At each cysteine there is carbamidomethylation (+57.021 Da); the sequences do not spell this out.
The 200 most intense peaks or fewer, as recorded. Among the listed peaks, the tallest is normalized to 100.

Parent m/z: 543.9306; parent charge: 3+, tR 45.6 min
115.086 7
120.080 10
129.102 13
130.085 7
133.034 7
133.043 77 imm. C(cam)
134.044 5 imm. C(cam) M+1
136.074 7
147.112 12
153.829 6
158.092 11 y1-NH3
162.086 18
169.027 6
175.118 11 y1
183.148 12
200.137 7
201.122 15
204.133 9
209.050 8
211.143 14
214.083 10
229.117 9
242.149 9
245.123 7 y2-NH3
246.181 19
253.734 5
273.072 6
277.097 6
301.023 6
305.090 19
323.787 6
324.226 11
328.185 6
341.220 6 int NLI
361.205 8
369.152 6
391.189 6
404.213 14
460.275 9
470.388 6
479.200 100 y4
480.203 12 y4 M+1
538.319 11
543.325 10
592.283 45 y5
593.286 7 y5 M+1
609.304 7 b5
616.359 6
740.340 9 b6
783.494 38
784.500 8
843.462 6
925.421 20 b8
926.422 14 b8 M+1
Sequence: LTHQEMANLIGCSR
Estimated confidence: 0.90
Modifications: only the fixed ones; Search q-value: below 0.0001; Neutral mass: 1628.770 Da; Stretches of unproven order: L1-E5, A7-N8, G11-S13
Further peaks fit a co-eluting peptide: SGCPLLVDVK, 2+, precursor 544.29. Ions: y1 147.112, y2 246.181, b3 305.090, y3 361.205, y4 460.275, y7 783.494

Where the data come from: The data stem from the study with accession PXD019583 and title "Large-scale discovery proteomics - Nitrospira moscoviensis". Organism(s): Nitrospira moscoviensis. The sample: run type: fraction series; strain: M-1; genome: NZ_CP011801.1; material: cells; medium: NOB mineral salts medium with nitrite; setting: membrane bioreactor, steady state; extract: soluble protein fraction, high pH reversed-phase fractionated; fraction: high pH fraction 8. Cleaved with trypsin. Analysis was carried out on Q Exactive.